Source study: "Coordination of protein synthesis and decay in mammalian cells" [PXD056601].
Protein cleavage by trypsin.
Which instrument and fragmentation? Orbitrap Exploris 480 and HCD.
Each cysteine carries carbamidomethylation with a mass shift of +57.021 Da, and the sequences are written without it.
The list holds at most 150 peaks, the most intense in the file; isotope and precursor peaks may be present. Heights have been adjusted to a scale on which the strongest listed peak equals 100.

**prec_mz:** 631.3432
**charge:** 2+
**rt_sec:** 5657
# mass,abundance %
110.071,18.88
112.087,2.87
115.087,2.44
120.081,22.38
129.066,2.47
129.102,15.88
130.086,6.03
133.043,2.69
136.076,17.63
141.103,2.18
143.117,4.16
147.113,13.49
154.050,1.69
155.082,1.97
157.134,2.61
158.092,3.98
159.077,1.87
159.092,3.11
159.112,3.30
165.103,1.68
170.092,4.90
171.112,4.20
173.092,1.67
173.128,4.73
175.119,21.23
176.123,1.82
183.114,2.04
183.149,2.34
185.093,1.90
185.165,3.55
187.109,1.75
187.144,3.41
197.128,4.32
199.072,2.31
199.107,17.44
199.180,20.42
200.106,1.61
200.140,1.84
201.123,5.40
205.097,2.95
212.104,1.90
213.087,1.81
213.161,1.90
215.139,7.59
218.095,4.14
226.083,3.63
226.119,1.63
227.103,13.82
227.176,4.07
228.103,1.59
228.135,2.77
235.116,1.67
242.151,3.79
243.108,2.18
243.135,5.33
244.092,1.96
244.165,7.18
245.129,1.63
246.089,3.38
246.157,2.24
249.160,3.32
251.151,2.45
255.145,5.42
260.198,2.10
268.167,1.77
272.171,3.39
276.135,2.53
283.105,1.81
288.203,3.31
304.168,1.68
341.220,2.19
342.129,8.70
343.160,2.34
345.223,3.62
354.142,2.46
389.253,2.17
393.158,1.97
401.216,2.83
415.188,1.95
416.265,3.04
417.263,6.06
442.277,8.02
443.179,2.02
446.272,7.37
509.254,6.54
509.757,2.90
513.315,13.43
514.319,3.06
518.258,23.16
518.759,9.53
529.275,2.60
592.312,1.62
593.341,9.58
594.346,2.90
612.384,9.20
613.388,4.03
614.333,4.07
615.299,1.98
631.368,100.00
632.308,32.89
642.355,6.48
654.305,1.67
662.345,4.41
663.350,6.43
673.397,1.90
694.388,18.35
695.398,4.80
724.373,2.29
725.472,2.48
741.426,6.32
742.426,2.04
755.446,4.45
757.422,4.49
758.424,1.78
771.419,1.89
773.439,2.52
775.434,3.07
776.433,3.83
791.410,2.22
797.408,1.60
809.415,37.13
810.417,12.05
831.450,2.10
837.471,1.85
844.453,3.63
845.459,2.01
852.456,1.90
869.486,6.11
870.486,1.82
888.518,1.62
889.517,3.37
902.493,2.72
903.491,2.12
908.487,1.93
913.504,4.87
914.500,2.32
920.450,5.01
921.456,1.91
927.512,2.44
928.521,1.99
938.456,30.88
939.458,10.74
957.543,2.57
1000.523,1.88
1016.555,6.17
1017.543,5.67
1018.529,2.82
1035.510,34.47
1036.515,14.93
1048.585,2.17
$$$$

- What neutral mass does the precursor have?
  Multiplying (m/z − 1.00728) by 2 gives a neutral mass of 1260.672 Da.

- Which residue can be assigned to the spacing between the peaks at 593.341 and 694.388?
  For a gap of 101.047, the match is threonine (T), with residue mass 101.048.

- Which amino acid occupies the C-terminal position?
  Arginine [R].

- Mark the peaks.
  175.119 is y1; 246.157 is y2; 345.223 is y3; 446.272 is y4; 593.341 is y5; 694.388 is y6; 809.415 is y7; 938.456 is y8; 1035.510 is y9; 518.258 is y9 2+; 227.176 is b2; 158.092 is y1-NH3; 791.410 is y7-H2O; 920.450 is y8-H2O; 509.254 is y9-H2O 2+; 199.180 is a2; 342.129 is int. PED; 443.179 is int. PEDT; 112.087 is immonium R-NH3; 120.081 is immonium F; 176.123 is y1 M+1; 509.757 is y9-H2O 2+ M+1; 518.759 is y9 2+ M+1; 594.346 is y5 M+1; 695.398 is y6 M+1; 810.417 is y7 M+1; 921.456 is y8-H2O M+1; 939.458 is y8 M+1; 1036.515 is y9 M+1

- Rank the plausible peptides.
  {"LLPEDTFTVAR": "99%"}
Probable second peptide in the scan: NMFQVIQPER (2+), giving 246.089 is b2; 393.158 is b3; 401.216 is y3; 529.275 is y4; 642.355 is y5; 741.426 is y6; 869.486 is y7; 1016.555 is y8